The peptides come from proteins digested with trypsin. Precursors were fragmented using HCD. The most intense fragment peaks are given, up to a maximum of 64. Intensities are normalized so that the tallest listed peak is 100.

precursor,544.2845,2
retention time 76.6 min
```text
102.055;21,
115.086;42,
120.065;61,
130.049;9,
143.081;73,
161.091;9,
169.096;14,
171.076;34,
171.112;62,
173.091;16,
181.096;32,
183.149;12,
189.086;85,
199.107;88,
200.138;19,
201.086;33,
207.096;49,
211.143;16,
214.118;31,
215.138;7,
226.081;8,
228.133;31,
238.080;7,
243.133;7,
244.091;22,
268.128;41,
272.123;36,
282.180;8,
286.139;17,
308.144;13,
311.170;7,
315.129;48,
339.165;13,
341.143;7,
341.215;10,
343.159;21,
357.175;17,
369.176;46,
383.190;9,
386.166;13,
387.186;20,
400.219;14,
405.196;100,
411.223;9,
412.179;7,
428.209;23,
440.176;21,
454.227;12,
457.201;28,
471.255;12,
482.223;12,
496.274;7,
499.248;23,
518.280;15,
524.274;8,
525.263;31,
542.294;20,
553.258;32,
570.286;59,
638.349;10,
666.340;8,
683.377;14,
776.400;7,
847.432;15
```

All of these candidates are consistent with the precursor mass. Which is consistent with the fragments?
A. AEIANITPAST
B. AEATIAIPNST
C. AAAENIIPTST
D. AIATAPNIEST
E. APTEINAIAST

It's C: AAAENIIPTST.

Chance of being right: 0.99
Fragment annotation: 120.07 = y1, 207.10 = y2, 308.14 = y3, 405.20 = y4, 518.28 = y5, 143.08 = b2, 214.12 = b3, 343.16 = b4, 457.20 = b5, 570.29 = b6, 102.06 = y1-18, 189.09 = y2-18, 387.19 = y4-18, 440.18 = b5-17, 553.26 = b6-17, 666.34 = b7-17, 115.09 = a2, 542.29 = a6, 171.11 = int. PT-28, 173.09 = int. AE-28, 181.10 = int. PT-18, 183.15 = int. IP-28, 199.11 = int. PT, 200.14 = int. NI-28, 201.09 = int. AE, 211.14 = int. IP, 226.08 = int. EN-18, 228.13 = int. NI, 244.09 = int. EN, 268.13 = int. PTS-18, 272.12 = int. AAE, 286.14 = int. PTS, 315.13 = int. AEN, 339.17 = int. ENI-18, 341.22 = int. NII, 357.18 = int. ENI, 386.17 = int. AAEN, 428.21 = int. AENI